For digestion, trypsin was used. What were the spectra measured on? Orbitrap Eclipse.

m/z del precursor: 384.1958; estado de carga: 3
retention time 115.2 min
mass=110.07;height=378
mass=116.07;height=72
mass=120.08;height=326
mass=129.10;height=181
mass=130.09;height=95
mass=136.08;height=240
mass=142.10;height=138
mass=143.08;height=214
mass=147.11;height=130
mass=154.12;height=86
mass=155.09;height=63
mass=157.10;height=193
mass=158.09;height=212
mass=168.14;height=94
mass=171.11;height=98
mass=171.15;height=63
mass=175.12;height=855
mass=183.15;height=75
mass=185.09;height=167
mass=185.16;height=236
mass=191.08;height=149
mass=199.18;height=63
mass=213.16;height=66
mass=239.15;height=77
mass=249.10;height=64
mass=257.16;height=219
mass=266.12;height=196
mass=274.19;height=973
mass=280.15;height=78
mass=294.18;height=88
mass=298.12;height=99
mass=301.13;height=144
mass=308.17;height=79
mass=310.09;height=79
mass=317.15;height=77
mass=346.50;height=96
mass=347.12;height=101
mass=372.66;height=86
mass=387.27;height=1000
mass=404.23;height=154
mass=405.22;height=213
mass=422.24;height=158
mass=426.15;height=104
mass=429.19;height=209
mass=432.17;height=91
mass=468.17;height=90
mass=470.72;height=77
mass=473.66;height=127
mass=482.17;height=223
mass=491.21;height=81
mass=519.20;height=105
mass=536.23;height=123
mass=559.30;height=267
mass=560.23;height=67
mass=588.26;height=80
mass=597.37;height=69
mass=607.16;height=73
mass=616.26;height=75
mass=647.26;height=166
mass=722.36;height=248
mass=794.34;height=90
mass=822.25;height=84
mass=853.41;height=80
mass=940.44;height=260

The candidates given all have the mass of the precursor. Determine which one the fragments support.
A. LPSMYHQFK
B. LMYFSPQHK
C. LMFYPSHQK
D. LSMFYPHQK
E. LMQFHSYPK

Answer: A (LPSMYHQFK). Looking at matched b and y ions, we get 9 for A, 1 for B, 1 for C, 1 for D and 1 for E.

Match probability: 99%
Ions assigned:
- y(1), 147.11
- y(2), 294.18
- y(3), 422.24
- y(4), 559.30
- y(4)^2, 280.15
- y(5), 722.36
- y(6), 853.41
- y(7), 940.44
- y(7)^2, 470.72
- y(8)^3, 346.50
- y(1)-H2O, 129.10
- y(1)-NH3, 130.09
- y(3)-H2O, 404.23
- y(3)-NH3, 405.22
- a(2), 183.15
- YHQ internal, 429.19
- MYH internal, 432.17
- SMYH internal, 519.20
- MYHQ internal, 560.23
- PSMYH internal, 616.26
- H immonium, 110.07
- F immonium, 120.08
- Y immonium, 136.08